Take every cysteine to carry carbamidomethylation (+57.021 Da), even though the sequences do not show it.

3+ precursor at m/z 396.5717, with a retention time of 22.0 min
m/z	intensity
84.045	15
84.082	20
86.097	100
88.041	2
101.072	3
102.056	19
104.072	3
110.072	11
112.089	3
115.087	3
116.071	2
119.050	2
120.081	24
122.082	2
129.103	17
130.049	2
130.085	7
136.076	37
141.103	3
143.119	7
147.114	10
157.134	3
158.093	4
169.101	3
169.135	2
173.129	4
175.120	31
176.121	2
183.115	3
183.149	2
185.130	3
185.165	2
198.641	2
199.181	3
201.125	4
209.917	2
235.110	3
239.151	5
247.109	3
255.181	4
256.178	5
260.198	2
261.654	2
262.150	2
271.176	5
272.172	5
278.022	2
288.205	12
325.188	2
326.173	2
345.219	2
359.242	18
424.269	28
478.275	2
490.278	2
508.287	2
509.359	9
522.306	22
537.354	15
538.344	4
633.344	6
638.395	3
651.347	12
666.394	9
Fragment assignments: [(84.045, "imm E-18"), (86.097, "imm L/I"), (102.056, "imm E"), (112.089, "imm R-17"), (136.076, "imm Y"), (157.134, "int(AI-28)"), (158.093, "y1-17"), (175.120, "y1"), (176.121, "y1 13C"), (185.130, "int(AI)"), (235.110, "int(YA)"), (239.151, "b2-17"), (256.178, "b2"), (261.654, "y4^2"), (271.176, "y2-17"), (288.205, "y2"), (325.188, "b6-17^2"), (359.242, "y3"), (424.269, "b4"), (509.359, "a5"), (522.306, "y4"), (537.354, "b5"), (633.344, "y5-18"), (651.347, "y5"), (666.394, "b6")]
Candidates, best first:
- VRPAIEYALR: firm
Chemical formula: C54H90N16O14
Theoretical neutral mass: 1186.6822 Da
Protein match: Atrial natriuretic peptide receptor 3 (NPR3, P17342)
Location: 72-81
Species: Homo sapiens
Order taken from the database: V1-R2, P3-A4

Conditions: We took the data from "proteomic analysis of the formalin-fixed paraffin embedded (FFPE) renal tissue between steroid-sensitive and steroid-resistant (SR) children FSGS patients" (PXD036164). The sample originates from Homo sapiens. Recorded for this sample: material: kidney biopsy, formalin-fixed paraffin-embedded; clinical group: focal segmental glomerulosclerosis (children). Digestion protease: trypsin. Peptides were fragmented with HCD and the spectra were recorded on Q Exactive HF.